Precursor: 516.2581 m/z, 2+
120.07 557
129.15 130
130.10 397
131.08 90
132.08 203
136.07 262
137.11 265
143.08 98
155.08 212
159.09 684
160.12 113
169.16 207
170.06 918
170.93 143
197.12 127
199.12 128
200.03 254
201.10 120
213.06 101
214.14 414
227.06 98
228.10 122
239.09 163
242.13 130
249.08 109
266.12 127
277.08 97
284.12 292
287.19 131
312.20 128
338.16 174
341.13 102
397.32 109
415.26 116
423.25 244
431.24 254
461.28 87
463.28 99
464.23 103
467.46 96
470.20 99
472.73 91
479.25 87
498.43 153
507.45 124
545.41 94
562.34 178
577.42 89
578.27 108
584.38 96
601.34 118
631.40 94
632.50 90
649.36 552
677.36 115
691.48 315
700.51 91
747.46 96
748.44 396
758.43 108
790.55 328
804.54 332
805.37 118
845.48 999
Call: WPVSMFEK(+8), 99%
PTMs: a heavy SILAC label on K8 | Calculated monoisotopic mass: 1030.5037 Da | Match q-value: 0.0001 | From protein: Glycogen phosphorylase, brain form (PYGB, P11216) | Position in protein: 388-395 | Measured neutral mass: 1030.502 Da | Order taken from the database: F6-E7
Identified fragments:
immonium F	120.07
y1	155.08
b2-18	266.12
y2 or b2	284.12
y7^2	423.25
y3	431.24
b4	470.20
precursor-18^2	507.45
y4	562.34
b5	601.34
y5	649.36
y6	748.44
y7	845.48

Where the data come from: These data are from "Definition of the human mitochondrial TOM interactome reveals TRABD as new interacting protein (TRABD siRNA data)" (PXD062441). The sample was taken from Homo sapiens. Sample details: strain: HEK293 Flp-In T-REx; material: whole cell lysate; medium: SILAC DMEM high glucose with 10% dialyzed FBS; time: 72 h after siRNA transfection; silac mix: TRABD siRNA versus non-targeting siRNA. Peptides were generated by digestion with trypsin. Which instrument and fragmentation? Orbitrap Ascend and HCD. Fragment masses are of low resolution, good to about 0.5 m/z.